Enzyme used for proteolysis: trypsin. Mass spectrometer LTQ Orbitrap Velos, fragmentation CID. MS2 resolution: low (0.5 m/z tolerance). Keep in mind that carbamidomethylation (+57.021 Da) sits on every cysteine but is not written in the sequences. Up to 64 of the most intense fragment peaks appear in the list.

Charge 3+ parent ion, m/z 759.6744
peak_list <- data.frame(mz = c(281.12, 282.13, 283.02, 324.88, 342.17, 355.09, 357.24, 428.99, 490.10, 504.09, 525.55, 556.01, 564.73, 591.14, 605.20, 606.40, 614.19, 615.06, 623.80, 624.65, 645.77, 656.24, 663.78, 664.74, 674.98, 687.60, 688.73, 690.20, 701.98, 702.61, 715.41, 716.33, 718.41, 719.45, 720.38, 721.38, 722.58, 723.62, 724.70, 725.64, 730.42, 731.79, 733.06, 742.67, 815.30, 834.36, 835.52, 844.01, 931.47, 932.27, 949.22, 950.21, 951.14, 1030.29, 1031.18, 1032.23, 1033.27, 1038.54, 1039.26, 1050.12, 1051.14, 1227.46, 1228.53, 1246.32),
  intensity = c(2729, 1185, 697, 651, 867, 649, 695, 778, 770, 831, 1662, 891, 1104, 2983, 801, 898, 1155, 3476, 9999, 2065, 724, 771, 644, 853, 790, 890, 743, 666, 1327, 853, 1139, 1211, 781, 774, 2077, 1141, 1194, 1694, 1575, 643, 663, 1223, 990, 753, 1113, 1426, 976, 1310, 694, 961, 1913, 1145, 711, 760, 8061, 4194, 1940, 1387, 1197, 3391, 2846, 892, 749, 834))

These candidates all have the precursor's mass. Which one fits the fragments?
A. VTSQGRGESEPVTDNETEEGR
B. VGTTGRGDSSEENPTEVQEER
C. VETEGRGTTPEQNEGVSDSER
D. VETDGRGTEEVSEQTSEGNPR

The answer is A, VTSQGRGESEPVTDNETEEGR.

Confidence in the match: almost certain, 99%
Peak annotations: 490.10 (y4+), 525.55 (y9++), 564.73 (b11++), 591.14 (y5+), 605.20 (b12-H2O++), 614.19 (b12++), 623.80 (y11++), 664.74 (b13++), 720.38 (y6+), 721.38 (y6+ isotope), 722.58 (b14++ or y13-H2O++), 731.79 (y13++), 815.30 (b8+), 834.36 (y7+), 835.52 (y7+ isotope), 844.01 (b16++), 931.47 (y17++), 932.27 (y8-NH3+), 949.22 (y8+), 950.21 (y8+ isotope), 1031.18 (b10+), 1032.23 (b10+ isotope), 1039.26 (y19++), 1050.12 (y9+), 1051.14 (y9+ isotope), 1227.46 (b12+), 1228.53 (b12+ isotope), 1246.32 (y11+)